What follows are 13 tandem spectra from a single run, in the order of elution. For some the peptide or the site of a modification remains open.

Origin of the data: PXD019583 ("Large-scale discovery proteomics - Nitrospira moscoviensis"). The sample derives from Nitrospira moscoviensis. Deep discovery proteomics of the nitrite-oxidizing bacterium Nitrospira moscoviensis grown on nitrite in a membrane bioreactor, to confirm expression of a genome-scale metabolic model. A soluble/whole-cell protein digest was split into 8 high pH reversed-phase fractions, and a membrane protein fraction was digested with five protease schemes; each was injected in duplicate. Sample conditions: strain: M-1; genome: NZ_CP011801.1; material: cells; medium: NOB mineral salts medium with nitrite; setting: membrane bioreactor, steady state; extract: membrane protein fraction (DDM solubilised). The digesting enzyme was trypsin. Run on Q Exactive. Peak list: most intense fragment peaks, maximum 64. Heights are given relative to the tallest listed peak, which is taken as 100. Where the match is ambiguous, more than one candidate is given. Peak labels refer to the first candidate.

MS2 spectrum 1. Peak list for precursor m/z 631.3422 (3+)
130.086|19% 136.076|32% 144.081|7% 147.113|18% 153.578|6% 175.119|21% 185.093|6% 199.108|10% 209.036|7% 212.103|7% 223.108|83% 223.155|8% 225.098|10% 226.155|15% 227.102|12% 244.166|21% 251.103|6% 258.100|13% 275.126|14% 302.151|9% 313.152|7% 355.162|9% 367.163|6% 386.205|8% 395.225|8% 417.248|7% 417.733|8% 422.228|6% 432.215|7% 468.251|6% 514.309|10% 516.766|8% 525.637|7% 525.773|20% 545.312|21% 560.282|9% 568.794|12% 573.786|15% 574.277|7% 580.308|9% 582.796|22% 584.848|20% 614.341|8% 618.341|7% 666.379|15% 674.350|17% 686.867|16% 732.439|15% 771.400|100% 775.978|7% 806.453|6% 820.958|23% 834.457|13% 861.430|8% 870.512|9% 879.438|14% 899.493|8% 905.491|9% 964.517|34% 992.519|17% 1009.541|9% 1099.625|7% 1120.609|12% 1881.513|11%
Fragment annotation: 136.076 is immonium Y, 175.119 is y1, 199.108 is int. PE-28, 223.108 is a2, 226.155 is int. KP, 227.102 is int. PE, 251.103 is b2, 355.162 is int. PEQ, 386.205 is y6^2+, 417.248 is y3, 468.251 is int. PEQI, 545.312 is y4, 614.341 is y10^2+, 674.350 is y5, 771.400 is y6, 820.958 is y14^2+, 861.430 is b8-18, 879.438 is b8, 899.493 is y7, 992.519 is b9, 1099.625 is y9, 1120.609 is b10
Best match: SYSGRIQSLKPEQIER with an M+1 precursor 0.99
Modified residues: none; Formula: C81H135N25O27; Explained intensity: 48%; Cleavages seen: 10 of 15; Residues whose order the peaks leave open: S1-Y2, S3-I6, I14-E15

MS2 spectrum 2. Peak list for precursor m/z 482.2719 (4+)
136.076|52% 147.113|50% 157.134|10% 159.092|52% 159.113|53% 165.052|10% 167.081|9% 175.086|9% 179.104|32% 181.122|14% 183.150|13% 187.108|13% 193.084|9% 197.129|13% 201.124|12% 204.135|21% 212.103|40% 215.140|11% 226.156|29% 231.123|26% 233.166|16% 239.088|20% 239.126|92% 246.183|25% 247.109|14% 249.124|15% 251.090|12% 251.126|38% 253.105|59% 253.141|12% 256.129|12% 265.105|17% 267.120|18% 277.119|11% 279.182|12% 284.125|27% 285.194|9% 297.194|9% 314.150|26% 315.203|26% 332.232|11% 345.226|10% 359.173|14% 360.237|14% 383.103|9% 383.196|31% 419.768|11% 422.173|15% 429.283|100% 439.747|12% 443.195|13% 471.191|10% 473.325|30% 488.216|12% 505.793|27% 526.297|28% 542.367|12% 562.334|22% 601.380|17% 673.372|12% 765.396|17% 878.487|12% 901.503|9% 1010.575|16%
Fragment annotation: 147.113 is y1, 246.183 is y2, 297.194 is b3-18, 315.203 is b3, 419.768 is y7^2+, 505.793 is y9^2+, 526.297 is b5, 562.334 is y10^2+, 673.372 is b6, 1010.575 is y9
Best match: KSVPNFEIGDTVRVHVK with an M+1 precursor 0.99
Modified residues: none; Formula: C86H141N25O25; Explained intensity: 16%; Cleavages seen: 8 of 16; Residues whose order the peaks leave open: K1-V3, P4-N5, G9-D10, T11-H15

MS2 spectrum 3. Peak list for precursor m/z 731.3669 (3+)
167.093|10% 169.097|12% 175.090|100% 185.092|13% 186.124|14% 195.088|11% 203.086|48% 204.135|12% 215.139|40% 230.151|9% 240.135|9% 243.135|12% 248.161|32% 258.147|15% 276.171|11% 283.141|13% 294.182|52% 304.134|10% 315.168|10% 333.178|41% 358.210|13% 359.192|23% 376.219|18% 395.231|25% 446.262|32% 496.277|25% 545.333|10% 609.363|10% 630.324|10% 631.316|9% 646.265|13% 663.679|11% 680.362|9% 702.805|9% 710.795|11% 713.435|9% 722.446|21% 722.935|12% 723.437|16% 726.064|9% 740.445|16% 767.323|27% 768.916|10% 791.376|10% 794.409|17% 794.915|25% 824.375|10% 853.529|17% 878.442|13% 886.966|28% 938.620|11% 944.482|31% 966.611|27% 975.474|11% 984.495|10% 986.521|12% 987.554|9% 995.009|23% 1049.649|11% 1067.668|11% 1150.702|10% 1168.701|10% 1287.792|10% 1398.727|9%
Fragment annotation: 175.090 is a2, 203.086 is b2, 230.151 is y2-18, 248.161 is y2, 304.134 is b3, 315.168 is int. GKE, 358.210 is y3-18, 359.192 is y3-17, 376.219 is y3, 663.679 is y17^3+, 680.362 is y11^2+, 791.376 is y6, 794.409 is y13^2+, 794.915 is y13^2+ M+1, 886.966 is y15^2+, 944.482 is y16^2+, 984.495 is b10-18, 995.009 is y17^2+
Best match: AMTN[Deamidated]GKEVGLRLEWNDQTK with an M+1 precursor 0.85; alternatively something unlisted 0.15
Modified residues: deamidation on N4; Formula: C93H151N27O32S; Explained intensity: 38%; Cleavages seen: 8 of 18; Residues whose order the peaks leave open: A1-M2, G5-K6, E7-V8, G9-E13, W14-D16, T18-K19

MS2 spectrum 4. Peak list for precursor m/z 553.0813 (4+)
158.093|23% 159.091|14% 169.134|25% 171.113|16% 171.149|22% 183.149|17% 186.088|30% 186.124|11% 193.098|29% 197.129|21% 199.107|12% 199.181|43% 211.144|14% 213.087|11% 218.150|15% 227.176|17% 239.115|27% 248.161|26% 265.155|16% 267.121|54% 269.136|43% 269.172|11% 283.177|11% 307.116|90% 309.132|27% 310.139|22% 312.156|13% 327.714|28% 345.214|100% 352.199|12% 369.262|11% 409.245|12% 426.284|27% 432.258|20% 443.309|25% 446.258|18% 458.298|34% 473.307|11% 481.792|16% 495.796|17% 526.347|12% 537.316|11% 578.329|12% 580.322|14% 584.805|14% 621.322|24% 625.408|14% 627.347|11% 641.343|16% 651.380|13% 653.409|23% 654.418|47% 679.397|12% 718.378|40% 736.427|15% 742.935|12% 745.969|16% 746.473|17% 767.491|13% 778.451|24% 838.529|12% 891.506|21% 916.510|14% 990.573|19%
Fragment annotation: 369.262 is b3, 409.245 is y3, 426.284 is b4, 446.258 is b9-18^2+, 537.316 is b5-17, 621.322 is y5, 653.409 is b6, 654.418 is b6 M+1, 718.378 is y6, 742.935 is y13^2+, 745.969 is b14^2+, 746.473 is b14^2+ M+1, 778.451 is y14^2+
Best match: RLVGQVAANLRAIKPPDVYK with an M+1 precursor 0.90
Modified residues: none; Formula: C100H170N30O26; Explained intensity: 20%; Cleavages seen: 7 of 19; Residues whose order the peaks leave open: R1-V3, Q5-V6, A8-K14, P16-D17, V18-K20

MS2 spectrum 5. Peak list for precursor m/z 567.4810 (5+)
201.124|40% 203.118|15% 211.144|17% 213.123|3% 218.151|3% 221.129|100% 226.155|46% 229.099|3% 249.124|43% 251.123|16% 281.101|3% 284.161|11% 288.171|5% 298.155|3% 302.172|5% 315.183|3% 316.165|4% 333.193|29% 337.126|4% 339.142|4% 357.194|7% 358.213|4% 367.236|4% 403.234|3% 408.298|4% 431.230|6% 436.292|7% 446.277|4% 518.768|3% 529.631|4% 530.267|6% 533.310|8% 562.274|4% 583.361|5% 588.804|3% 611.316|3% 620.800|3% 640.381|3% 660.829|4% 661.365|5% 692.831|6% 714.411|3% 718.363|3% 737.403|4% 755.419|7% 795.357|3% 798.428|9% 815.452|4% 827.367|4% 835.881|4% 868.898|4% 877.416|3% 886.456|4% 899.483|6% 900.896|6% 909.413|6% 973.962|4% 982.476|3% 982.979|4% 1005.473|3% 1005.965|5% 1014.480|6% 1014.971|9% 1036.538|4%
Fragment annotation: 201.124 is b2, 284.161 is b3-18, 302.172 is b3, 315.183 is y2-18, 316.165 is y2-17, 333.193 is y2, 357.194 is int. MPK, 358.213 is int. PIF, 431.230 is b4-18, 436.292 is int. PKPI, 446.277 is y3, 518.768 is y8^2+, 530.267 is int. PIFGD, 533.310 is y4, 562.274 is b5-18, 583.361 is int. PKPIF, 588.804 is y10-64^2+, 620.800 is y10^2+, 640.381 is int. PKPIFG, 660.829 is y12-64^2+, 661.365 is y5, 692.831 is y12^2+, 798.428 is y6, 827.367 is y15-17^2+, 835.881 is y15^2+, 899.483 is y7, 900.896 is y16-17^2+, 909.413 is y16^2+, 982.476 is y18-64^2+, 982.979 is y18-64^2+ M+1, 1005.473 is y18-18^2+, 1005.965 is y18-17^2+, 1014.480 is y18^2+, 1036.538 is y8
Best match: TVTFMPKPIFGDNGSGM[Oxidation]HTHQSIWK with an M+1 precursor 0.99
Modified residues: oxidation on M17; Formula: C127H190N34O36S2; Explained intensity: 42%; Cleavages seen: 14 of 24; Residues whose order the peaks leave open: T1-V2, F4-K7, P8-I9, G11-N13, G14-S15, G16-M17, W24-K25

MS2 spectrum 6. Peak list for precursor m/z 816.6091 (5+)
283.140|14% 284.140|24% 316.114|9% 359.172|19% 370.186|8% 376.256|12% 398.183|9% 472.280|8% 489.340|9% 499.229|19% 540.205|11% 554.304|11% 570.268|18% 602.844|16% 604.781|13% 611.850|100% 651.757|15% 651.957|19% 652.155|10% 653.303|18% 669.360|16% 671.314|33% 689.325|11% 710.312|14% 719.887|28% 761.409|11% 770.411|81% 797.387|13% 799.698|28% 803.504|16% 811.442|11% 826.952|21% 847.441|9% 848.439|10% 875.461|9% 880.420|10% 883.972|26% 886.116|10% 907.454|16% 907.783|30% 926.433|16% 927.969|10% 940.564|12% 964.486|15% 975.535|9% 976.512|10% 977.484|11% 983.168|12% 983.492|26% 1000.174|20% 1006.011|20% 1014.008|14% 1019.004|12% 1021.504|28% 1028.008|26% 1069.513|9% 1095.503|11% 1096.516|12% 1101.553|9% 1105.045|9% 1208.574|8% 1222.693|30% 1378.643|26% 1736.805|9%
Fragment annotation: 283.140 is int. PNA, 284.140 is int. PW, 359.172 is int. WTA, 376.256 is y3, 398.183 is b4-18, 472.280 is int. EIKT, 489.340 is y4, 499.229 is b5-18, 570.268 is b6-18, 602.844 is y11-18^2+, 611.850 is y11^2+, 669.360 is y12^2+, 671.314 is b7-18, 689.325 is b7, 719.887 is y13^2+, 761.409 is y14-18^2+, 770.411 is y14^2+, 803.504 is y7, 826.952 is y15^2+, 875.461 is y16-17^2+, 883.972 is y16^2+, 907.454 is y25^3+, 907.783 is y25^3+ M+1, 940.564 is y8, 1222.693 is y11
Best match: AGTWTATPWSGAGLAVHTGEDPFNITTDPNAHGKEIKTK with an M+2 precursor 0.35; alternatively AGTWTATPWSGAGIAVHTGEDPFNITTDPNAHGKEIKTK with an M+2 precursor 0.35; alternatively AGTWTATPWSGAGLAVHTGEDPFN[Deamidated]ITTDPNAHGKEIKTK with an M+1 precursor 0.15

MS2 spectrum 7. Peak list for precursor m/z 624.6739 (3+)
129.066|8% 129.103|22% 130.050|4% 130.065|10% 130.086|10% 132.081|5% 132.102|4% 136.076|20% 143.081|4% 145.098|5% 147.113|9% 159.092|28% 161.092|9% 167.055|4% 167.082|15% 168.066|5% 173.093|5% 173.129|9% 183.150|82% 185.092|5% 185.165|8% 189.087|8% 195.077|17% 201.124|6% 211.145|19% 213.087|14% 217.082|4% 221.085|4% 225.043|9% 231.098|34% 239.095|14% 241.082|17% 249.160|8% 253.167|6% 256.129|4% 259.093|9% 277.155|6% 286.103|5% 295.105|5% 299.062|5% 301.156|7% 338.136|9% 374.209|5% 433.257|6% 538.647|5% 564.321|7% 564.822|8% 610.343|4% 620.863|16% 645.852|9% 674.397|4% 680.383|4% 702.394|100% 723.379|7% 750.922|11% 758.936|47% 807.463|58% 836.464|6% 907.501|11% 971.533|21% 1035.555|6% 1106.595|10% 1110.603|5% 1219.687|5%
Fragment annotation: 132.102 is y1, 136.076 is immonium Y, 159.092 is immonium W, 173.129 is int. VT-28, 183.150 is int. PI-28, 201.124 is int. VT, 211.145 is int. PI, 231.098 is a2, 241.082 is b2-18, 249.160 is int. IY-28, 259.093 is b2, 277.155 is int. IY, 338.136 is b3-18, 374.209 is int. PIY, 433.257 is int. YIR, 538.647 is y13^3+, 564.321 is y9^2+, 564.822 is y9^2+ M+1, 620.863 is y10^2+, 674.397 is y5, 702.394 is y11^2+, 758.936 is y12^2+, 807.463 is y13^2+, 971.533 is y8, 1110.603 is y9-17
Best match: EEPIYIRPAERVTWL 0.99
Modified residues: none; Formula: C87H134N22O24; Mass error: +3.1 ppm; Explained intensity: 64%; Cleavages seen: 8 of 14; Residues whose order the peaks leave open: P8-E10, R11-W14

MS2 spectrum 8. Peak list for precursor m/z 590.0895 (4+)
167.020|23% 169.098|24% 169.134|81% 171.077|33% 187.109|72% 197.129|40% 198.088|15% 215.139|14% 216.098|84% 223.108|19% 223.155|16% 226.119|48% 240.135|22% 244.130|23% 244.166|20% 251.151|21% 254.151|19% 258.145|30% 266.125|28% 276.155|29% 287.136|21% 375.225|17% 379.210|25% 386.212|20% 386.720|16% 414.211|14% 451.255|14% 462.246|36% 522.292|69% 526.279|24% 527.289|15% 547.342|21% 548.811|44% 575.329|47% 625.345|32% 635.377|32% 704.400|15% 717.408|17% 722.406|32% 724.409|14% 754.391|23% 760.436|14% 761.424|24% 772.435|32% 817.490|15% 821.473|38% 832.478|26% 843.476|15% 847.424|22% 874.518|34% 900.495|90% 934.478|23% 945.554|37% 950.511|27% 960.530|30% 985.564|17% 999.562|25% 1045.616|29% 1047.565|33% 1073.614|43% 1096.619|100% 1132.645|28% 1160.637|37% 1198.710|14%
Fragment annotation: 169.098 is b2-18, 187.109 is b2, 198.088 is int. SGA-18, 216.098 is int. SGA, 226.119 is b3-18, 244.130 is b3, 254.151 is int. PVG, 258.145 is y2-18, 266.125 is int. GAH, 276.155 is y2, 287.136 is int. SGAA, 375.225 is y3, 379.210 is int. GAHI, 386.720 is y6^2+, 462.246 is int. PVGAH, 522.292 is y4, 548.811 is y10^2+, 575.329 is int. PVGAHI, 635.377 is y5, 772.435 is y6, 821.473 is y14^2+, 843.476 is y7, 900.495 is y8, 985.564 is y18^2+, 999.562 is y9, 1096.619 is y10
Best match: VSGAAGTVARYLLPVGAHIFVEK with an M+2 precursor 0.99
Modified residues: none; Formula: C109H175N29O29; Explained intensity: 51%; Cleavages seen: 13 of 22; Residues whose order the peaks leave open: V1-S2, G6-A9, R10-L13, E22-K23

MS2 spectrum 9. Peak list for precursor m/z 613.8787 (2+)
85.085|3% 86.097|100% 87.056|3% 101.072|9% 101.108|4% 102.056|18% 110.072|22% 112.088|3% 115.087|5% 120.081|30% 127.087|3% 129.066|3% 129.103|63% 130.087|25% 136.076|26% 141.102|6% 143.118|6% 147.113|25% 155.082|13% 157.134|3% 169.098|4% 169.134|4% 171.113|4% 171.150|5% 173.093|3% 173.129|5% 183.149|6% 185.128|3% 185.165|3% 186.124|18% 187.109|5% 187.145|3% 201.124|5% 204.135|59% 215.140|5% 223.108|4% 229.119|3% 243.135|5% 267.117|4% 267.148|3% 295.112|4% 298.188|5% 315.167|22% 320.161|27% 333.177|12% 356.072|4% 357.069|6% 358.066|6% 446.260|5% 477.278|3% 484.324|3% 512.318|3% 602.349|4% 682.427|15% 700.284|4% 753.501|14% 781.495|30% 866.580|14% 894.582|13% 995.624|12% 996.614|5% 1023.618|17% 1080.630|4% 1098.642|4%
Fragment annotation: 86.097 is immonium L/I, 101.108 is immonium K, 102.056 is immonium E, 112.088 is immonium R-17, 129.103 is y1-18, 130.087 is y1-17, 143.118 is int. IG-28, 147.113 is y1, 171.113 is int. IG, 186.124 is y2-18, 187.109 is y2-17, 187.145 is int. IT-28, 204.135 is y2, 215.140 is int. IT, 243.135 is int. LE, 298.188 is b2, 315.167 is y3-18, 333.177 is y3, 446.260 is y4, 484.324 is a4, 512.318 is b4, 602.349 is y6, 682.427 is b6, 753.501 is a7, 781.495 is b7, 866.580 is a8, 894.582 is b8, 995.624 is a9, 1023.618 is b9, 1080.630 is b10
Best match: [Formyl]-IRITIGVLEGK 0.85; alternatively something unlisted 0.15
Modified residues: formylation on the N-terminus; Formula: C55H99N15O16; Mass error: +2.8 ppm; Explained intensity: 68%; Cleavages seen: 8 of 10; Residues whose order the peaks leave open: I1-R2, I3-T4

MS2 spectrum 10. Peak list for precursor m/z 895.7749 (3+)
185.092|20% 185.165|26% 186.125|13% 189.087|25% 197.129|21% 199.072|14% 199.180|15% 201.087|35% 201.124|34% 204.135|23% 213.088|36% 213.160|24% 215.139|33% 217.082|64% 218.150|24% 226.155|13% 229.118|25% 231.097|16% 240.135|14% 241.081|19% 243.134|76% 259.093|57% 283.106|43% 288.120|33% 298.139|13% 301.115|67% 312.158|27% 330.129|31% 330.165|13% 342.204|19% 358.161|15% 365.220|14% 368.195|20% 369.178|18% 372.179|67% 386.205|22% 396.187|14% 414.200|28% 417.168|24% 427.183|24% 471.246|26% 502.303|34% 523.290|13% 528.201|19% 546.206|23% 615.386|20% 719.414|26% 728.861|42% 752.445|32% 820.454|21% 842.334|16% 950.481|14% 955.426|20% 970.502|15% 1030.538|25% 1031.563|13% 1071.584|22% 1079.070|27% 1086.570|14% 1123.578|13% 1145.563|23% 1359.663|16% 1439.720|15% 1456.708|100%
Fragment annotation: 189.087 is a2, 199.072 is b2-18, 217.082 is b2, 288.120 is b3, 312.158 is int. VPD, 330.129 is int. EAE, 342.204 is int. ELV, 358.161 is int. EEV, 372.179 is int. EEL, 417.168 is b4, 427.183 is int. PDVD, 471.246 is int. EELV, 502.303 is y5, 528.201 is b5-18, 546.206 is b5, 615.386 is y6, 728.861 is y13^2+, 752.445 is y7, 1030.538 is y9, 1145.563 is y10, 1359.663 is y12, 1456.708 is y13
Best match: SEAEELVLEEVPDVDYDHIGGLQK with an M+1 precursor 0.90
Modified residues: none; Formula: C117H182N28O44; Explained intensity: 41%; Cleavages seen: 11 of 23; Residues whose order the peaks leave open: S1-E2, L6-V11, D13-V14, Y16-D17, G20-K24

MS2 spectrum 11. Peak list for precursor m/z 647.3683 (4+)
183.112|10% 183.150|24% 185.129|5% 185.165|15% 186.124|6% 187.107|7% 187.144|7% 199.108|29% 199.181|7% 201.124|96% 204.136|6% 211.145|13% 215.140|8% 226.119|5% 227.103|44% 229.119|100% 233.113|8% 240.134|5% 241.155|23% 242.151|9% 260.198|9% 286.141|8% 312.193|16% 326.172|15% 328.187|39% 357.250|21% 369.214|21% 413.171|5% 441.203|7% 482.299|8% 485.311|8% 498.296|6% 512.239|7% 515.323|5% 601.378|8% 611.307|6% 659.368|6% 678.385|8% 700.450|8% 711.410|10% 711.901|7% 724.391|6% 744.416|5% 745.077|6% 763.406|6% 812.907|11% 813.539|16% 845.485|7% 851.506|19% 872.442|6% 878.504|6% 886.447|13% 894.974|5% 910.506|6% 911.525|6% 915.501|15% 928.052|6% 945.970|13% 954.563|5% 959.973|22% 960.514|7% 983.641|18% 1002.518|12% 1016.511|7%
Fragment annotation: 201.124 is a2, 229.119 is b2, 260.198 is y2, 286.141 is int. VDA, 326.172 is int. PEV, 328.187 is b3, 357.250 is y3, 369.214 is int. SAPI, 498.296 is y5-17, 512.239 is int. PEVDA, 515.323 is y5, 611.307 is int. PEVDAV, 851.506 is y9-64, 910.506 is y17^2+, 915.501 is y9
Best match: DLVIPEVDAVIHQLKPGM[Oxidation]VSAPIK with an M+1 precursor 0.90
Modified residues: oxidation on M18; Formula: C117H197N29O34S; Explained intensity: 42%; Cleavages seen: 7 of 23; Residues whose order the peaks leave open: D1-L2, I4-V7, D8-K15, P16-V19, S20-A21, I23-K24

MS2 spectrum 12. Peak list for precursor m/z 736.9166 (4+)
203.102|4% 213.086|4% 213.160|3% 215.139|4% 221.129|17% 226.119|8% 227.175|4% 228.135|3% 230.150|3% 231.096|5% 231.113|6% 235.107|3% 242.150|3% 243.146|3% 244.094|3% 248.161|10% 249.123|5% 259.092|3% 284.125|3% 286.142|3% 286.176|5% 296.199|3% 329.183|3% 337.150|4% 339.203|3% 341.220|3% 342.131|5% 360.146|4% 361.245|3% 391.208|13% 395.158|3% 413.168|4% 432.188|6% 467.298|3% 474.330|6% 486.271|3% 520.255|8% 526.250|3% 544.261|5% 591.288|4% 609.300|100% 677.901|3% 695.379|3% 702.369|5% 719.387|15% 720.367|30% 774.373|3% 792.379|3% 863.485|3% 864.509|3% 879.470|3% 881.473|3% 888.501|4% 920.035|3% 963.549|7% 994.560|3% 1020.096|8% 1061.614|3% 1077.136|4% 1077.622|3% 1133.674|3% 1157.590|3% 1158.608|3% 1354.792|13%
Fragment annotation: 221.129 is a2, 226.119 is int. PGA, 230.150 is y2-18, 231.113 is b2-18, 242.150 is int. GAL, 248.161 is y2, 249.123 is b2, 286.142 is int. VAD, 286.176 is y5-18^2+, 339.203 is int. PGAL, 361.245 is y3, 467.298 is int. PGALK, 474.330 is y4, 677.901 is y13^2+, 774.373 is b7-18, 792.379 is b7, 863.485 is y16^2+, 888.501 is y8, 920.035 is y17^2+, 963.549 is y18^2+, 1020.096 is y19^2+, 1354.792 is y13
Best match: FTEETALILSLENKPGALKEVADLLTK with an M+1 precursor 0.90
Modified residues: none; Formula: C133H223N31O43; Explained intensity: 29%; Cleavages seen: 11 of 26; Residues whose order the peaks leave open: F1-T2, E3-L7, E12-K14, P15-K19, E20-D23, T26-K27

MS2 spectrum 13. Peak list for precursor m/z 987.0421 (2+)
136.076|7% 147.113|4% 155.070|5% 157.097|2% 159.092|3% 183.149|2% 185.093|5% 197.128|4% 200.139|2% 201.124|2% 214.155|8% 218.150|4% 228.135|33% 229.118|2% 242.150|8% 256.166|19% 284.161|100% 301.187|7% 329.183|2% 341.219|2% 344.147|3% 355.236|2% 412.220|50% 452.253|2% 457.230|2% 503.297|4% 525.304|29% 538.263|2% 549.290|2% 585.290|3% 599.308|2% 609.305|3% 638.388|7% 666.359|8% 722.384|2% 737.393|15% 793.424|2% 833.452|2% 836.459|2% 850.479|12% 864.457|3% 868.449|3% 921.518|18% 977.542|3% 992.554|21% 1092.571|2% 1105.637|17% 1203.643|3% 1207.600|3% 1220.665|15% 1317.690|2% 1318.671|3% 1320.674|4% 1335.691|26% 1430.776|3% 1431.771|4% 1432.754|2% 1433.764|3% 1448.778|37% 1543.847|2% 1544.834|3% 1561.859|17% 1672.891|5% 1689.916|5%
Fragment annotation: 136.076 is immonium Y, 147.113 is y1, 157.097 is a2, 185.093 is b2, 200.139 is y2-18, 201.124 is y2-17, 214.155 is int. QI-28, 218.150 is y2, 228.135 is int. VQ, 229.118 is int. LD, 242.150 is int. QI, 256.166 is a3, 284.161 is b3, 329.183 is y3-18, 341.219 is int. VQI, 344.147 is int. LDD, 355.236 is int. QIL, 412.220 is b4, 457.230 is int. ILDD, 503.297 is y4, 525.304 is b5, 638.388 is b6, 666.359 is y5, 737.393 is y6, 833.452 is y7-17, 836.459 is y15-18^2+, 850.479 is y7, 868.449 is b8, 921.518 is y8, 992.554 is y9, 1105.637 is y10, 1203.643 is y11-17, 1220.665 is y11, 1317.690 is y12-18, 1318.671 is y12-17, 1335.691 is y12, 1430.776 is y13-18, 1431.771 is y13-18 M+1, 1448.778 is y13, 1543.847 is y14-18, 1544.834 is y14-17, 1561.859 is y14, 1672.891 is y15-17, 1689.916 is y15
Best match: [Formyl]-GVVQILDDLAALAYREAK 0.90
Modified residues: formylation on the N-terminus; Formula: C88H145N23O28; Mass error: +3.4 ppm; Explained intensity: 90%; Cleavages seen: 15 of 17; Residues whose order the peaks leave open: G1-V2, R15-E16